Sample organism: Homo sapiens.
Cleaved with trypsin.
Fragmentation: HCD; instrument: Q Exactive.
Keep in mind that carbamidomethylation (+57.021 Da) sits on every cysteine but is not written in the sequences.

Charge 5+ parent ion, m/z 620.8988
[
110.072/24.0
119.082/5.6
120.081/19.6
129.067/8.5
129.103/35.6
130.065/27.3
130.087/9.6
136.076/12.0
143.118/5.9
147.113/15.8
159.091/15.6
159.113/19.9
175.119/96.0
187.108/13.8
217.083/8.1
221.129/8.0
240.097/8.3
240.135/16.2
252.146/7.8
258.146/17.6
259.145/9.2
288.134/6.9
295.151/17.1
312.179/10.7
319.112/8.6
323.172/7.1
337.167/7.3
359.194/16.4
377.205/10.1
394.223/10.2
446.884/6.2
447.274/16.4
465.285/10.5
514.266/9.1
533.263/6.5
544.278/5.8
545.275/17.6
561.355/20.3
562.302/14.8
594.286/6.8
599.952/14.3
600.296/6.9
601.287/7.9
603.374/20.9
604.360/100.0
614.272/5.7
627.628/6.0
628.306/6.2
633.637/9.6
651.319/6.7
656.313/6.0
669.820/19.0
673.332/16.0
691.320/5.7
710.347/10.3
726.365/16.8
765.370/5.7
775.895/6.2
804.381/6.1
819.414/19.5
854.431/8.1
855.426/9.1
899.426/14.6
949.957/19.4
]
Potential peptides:
  KETWQQGNT[Dehydrated]FTCSVLHEGLHNHHTEK [fair, 75%]
  KETWQQGNTFT[Dehydrated]CSVLHEGLHNHHTEK [speculative, 5%]
Precursor neutral mass: 3099.458 Da
Fragment assignments (top candidate): 110.072 -> H immonium | 120.081 -> F immonium | 129.103 -> y1-H2O+ | 130.087 -> y1-NH3+ | 147.113 -> y1+ | 159.091 -> W immonium | 240.135 -> b2-H2O+ | 258.146 -> b2+ | 337.167 -> b5++ | 359.194 -> b3+ | 377.205 -> y3+ | 446.884 -> y11+++ | 514.266 -> y4+ | 545.275 -> b4+ | 599.952 -> y15+++ | 601.287 -> y10++ | 633.637 -> y16+++ | 651.319 -> y5+ | 656.313 -> b5-NH3+ | 669.820 -> y11++ | 673.332 -> b5+ | 710.347 -> y18+++ | 726.365 -> y12++ | 765.370 -> y6+ | 775.895 -> y13++ | 819.414 -> y14++ | 899.426 -> y15++ | 949.957 -> y16++